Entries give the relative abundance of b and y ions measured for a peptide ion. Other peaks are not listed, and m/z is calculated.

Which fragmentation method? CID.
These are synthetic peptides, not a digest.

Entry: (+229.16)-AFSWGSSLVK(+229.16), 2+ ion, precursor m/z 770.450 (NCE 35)
301.2073 : 38 b1
376.2757 : 91 y1
448.2757 : 40 b2
475.3441 : 44 y2
535.3077 : 54 b3
546.8162 : 2 y8++
588.4282 : 24 y3
675.4603 : 37 y4
721.3871 : 36 b4
762.4922 : 22 y5
778.4086 : 16 b5
819.5137 : 100 y6
865.4406 : 20 b6
952.4726 : 26 b7
1005.5930 : 51 y7
1065.5566 : 45 b8
1092.6251 : 67 y8
1164.6251 : 60 b9
1239.6935 : 47 y9

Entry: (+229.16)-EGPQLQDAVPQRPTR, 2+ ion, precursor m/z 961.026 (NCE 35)
359.2128 : 4 b1
373.2194 : 3 y3
416.2343 : 2 b2
462.7723 : 2 y8++
529.3205 : 2 y4
640.8571 : 1 y11++
641.3456 : 6 b4
753.4128 : 4 y13++
754.4297 : 17 y6
774.9202 : 4 b12++
781.9235 : 90 y14++
823.4466 : 3 b13++
853.5002 : 5 y7
873.9705 : 5 b14++
882.4882 : 55 b6
924.5374 : 86 y8
997.5152 : 100 b7
1039.5643 : 4 y9
1068.5522 : 7 b8
1167.6207 : 23 y10
1280.7069 : 1 y11
1392.7321 : 2 b11
1548.8331 : 5 b12
1562.8397 : 4 y14
1746.9336 : 3 b14

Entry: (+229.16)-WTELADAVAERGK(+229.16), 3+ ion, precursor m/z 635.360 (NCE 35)
295.2028 : 12 y3++
359.7241 : 1 y4++
376.2757 : 7 y1
395.2426 : 2 y5++
416.2495 : 10 b1
433.2972 : 18 y2
444.7769 : 1 y6++
480.2954 : 100 y7++
517.2972 : 4 b2
537.8089 : 5 y8++
573.3275 : 5 y9++
589.3983 : 2 y3
646.3398 : 17 b3
694.3907 : 9 y11++
718.4409 : 2 y4
736.3907 : 7 b11++
744.9146 : 41 y12++
759.4238 : 9 b4
764.9015 : 2 b12++
789.4780 : 6 y5
830.4610 : 5 b5
888.5464 : 2 y6
945.4879 : 51 b6
959.5836 : 4 y7
1016.5250 : 10 b7
1074.6105 : 2 y8
1115.5934 : 4 b8
1145.6476 : 2 y9
1186.6306 : 1 b9
1315.6731 : 2 b10

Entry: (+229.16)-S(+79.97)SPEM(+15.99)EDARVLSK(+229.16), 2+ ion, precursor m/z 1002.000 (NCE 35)
376.2757 : 10 y1
397.1686 : 8 b1
451.8029 : 1 y6++
463.3078 : 10 y2
484.2006 : 4 b2
573.8376 : 1 y8++
576.3918 : 9 y3
647.3553 : 1 y9++
675.4603 : 17 y4
710.2960 : 9 b4
760.4030 : 9 y11++
770.8494 : 5 b11++
803.9190 : 27 y12++
814.3655 : 34 b12++
831.5613 : 5 y5
857.3314 : 4 b5
902.5984 : 100 y6
986.3740 : 6 b6
1017.6254 : 10 y7
1101.4009 : 38 b7
1146.6680 : 4 y8
1172.4380 : 5 b8
1293.7034 : 10 y9
1328.5391 : 3 b9
1422.7460 : 1 y10
1427.6075 : 2 b10
1519.7987 : 12 y11
1540.6917 : 2 b11
1606.8308 : 7 y12
1627.7236 : 3 b12

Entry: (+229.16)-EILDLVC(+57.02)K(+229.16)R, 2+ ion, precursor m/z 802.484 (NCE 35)
359.2128 : 21 b1
452.7836 : 23 y5++
472.2969 : 18 b2
510.2971 : 3 y6++
532.3768 : 3 y2
566.8391 : 1 y7++
585.3809 : 13 b3
623.3812 : 24 y8++
692.4075 : 10 y3
700.4079 : 100 b4
715.4281 : 15 b8++
791.4759 : 5 y4
813.4919 : 12 b5
904.5600 : 89 y5
912.5604 : 11 b6
1019.5869 : 17 y6
1072.5909 : 5 b7
1132.6710 : 15 y7
1245.7550 : 12 y8
1429.8489 : 9 b8

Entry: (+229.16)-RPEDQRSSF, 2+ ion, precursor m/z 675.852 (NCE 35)
340.1503 : 1 y3
364.2004 : 1 b4++
386.2713 : 13 b1
428.2297 : 1 b5++
434.6934 : 3 y7++
483.3241 : 5 b2
496.2514 : 4 y4
506.2803 : 5 b6++
549.7963 : 3 b7++
593.3123 : 15 b8++
612.3667 : 54 b3
624.3100 : 82 y5
727.3936 : 100 b4
739.3369 : 9 y6
855.4522 : 2 b5
965.4323 : 13 y8

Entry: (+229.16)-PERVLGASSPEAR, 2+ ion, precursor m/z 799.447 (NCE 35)
246.1561 : 31 y2
359.1799 : 1 y7++
456.2656 : 21 b2
472.2514 : 13 y4
476.7925 : 2 b7++
493.7669 : 1 y10++
520.3085 : 3 b8++
559.2834 : 6 y5
563.8245 : 7 b9++
571.8174 : 36 y11++
612.3667 : 15 b3
636.3387 : 5 y12++
646.3155 : 7 y6
676.8722 : 40 b11++
711.4351 : 14 b4
712.3907 : 44 b12++
717.3526 : 12 y7
774.3741 : 16 y8
824.5192 : 6 b5
881.5406 : 8 b6
887.4581 : 16 y9
952.5778 : 6 b7
986.5266 : 27 y10
1039.6097 : 6 b8
1126.6418 : 17 b9
1142.6277 : 12 y11
1223.6946 : 3 b10
1352.7372 : 100 b11
1423.7743 : 25 b12

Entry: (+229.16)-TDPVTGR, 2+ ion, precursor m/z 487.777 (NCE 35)
175.1190 : 2 y1
331.2179 : 2 b1
446.2448 : 97 b2
529.3093 : 100 y5
642.3660 : 5 b4
644.3362 : 2 y6
743.4137 : 2 b5
800.4351 : 3 b6